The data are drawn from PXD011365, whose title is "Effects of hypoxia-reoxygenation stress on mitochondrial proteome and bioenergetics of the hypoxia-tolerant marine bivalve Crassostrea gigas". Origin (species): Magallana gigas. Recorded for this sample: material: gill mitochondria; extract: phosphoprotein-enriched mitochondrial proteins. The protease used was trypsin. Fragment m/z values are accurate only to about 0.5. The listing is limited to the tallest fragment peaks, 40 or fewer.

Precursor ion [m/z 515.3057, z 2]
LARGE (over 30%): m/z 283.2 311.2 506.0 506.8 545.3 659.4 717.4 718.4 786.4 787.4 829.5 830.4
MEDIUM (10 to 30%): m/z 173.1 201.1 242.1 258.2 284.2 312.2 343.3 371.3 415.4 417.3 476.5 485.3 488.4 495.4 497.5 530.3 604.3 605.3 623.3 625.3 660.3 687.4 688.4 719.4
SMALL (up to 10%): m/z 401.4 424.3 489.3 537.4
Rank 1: SLGLNGSLIR, firm
PTMs: none
Calculated monoisotopic mass: 1028.5978 Da
Error: -1.0 ppm
Explained intensity: 44%
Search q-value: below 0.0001
Species: Magallana gigas
Neutral mass: 1028.597 Da
Fragment ions:
m/z 401.4: y3 +LIR
m/z 488.4: y4 +S
m/z 545.3: y5 +G
m/z 659.4: y6 +N
m/z 829.5: y8 +GL
m/z 415.4: y8 2+
m/z 201.1: b2 +SL
m/z 258.2: b3 +G
m/z 371.3: b4 +L
m/z 485.3: b5 +N
m/z 173.1: a2
m/z 343.3: a4
m/z 506.0: p-H2O 2+
m/z 660.3: y6 M+1
m/z 830.4: y8 M+1